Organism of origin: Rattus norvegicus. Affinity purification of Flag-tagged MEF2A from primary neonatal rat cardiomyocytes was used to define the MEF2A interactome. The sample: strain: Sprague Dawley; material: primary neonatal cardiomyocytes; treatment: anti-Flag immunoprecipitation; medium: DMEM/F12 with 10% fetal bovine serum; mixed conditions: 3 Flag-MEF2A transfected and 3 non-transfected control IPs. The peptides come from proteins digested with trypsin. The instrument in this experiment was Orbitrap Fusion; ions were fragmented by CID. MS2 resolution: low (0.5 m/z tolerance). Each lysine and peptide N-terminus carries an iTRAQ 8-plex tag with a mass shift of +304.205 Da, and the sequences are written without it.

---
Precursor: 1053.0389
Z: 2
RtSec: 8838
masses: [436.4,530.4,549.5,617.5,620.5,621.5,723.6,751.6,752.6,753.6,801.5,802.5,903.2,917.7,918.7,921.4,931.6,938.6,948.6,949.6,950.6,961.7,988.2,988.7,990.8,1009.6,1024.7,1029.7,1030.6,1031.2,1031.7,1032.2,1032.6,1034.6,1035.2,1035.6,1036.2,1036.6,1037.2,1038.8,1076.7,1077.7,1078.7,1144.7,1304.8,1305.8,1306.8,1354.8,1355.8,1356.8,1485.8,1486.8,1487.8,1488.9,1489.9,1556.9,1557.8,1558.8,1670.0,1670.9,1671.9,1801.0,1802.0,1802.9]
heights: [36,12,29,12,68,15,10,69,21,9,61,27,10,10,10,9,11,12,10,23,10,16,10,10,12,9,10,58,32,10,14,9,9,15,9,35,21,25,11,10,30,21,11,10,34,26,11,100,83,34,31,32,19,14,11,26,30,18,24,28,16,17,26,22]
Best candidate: MLAMPLDLDALSPEER, probability 99%
Mods: only the fixed ones
Intensity explained: 68%
Cleavages seen: 10 of 15
Order not shown by the fragments: P5-L6, L8-D9, A10-L11, P13-E14, E15-R16
Fragment ions: [(1354.8, "y12"), (1355.8, "y12 iso1"), (751.6, "b4"), (620.5, "b3"), (801.5, "y7"), (1029.7, "y9"), (436.4, "b1"), (1304.8, "b9"), (1486.8, "y13 iso1"), (1030.6, "y9 iso1"), (1485.8, "y13"), (1076.7, "b7"), (1557.8, "b12-H2O"), (549.5, "b2"), (1670.9, "y15 iso1"), (802.5, "y7 iso1"), (1305.8, "b9 iso1"), (1802.0, "b14"), (1556.9, "y14"), (1670.0, "y15"), (1802.9, "b14 iso1"), (752.6, "b4 iso1"), (1077.7, "b7 iso1"), (1558.8, "b12-H2O iso1"), (961.7, "b6"), (621.5, "b3 iso1"), (617.5, "y5"), (530.4, "y4"), (1144.7, "y10"), (723.6, "a4")]